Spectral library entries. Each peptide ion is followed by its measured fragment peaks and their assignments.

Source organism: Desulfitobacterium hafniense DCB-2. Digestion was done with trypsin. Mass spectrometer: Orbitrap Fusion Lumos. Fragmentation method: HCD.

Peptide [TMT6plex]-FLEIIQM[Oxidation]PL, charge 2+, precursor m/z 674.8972
101.072  33 immonium Q
167.083  18
181.099  19
183.151  26
184.110  18
195.078  46
212.105  20
229.157  517 y2
230.172  93 tag ion
242.152  34 int. IQ
245.098  18 int. M[Oxidation]P
258.093  18
259.077  13
267.136  25
276.104  33 int. QM[Oxidation]
294.184  16
312.194  50 y3-CH4SO
349.247  53 a1
358.183  29 y3-H2O
376.193  32 y3
377.242  151 b1
462.332  32 a2
490.327  157 b2
528.823  31
591.376  99 a3
619.370  999 b3
642.897  64 p-CH4SO^2
704.460  117 a4
714.445  14 b4-H2O
731.467  19
732.455  857 b4
817.545  64 a5
845.540  366 b5
862.567  68
888.583  21
945.605  41 a6
973.600  222 b6
1011.616  14
1056.637  26 b7-CH4SO
1127.659  15
Est. probability: 99%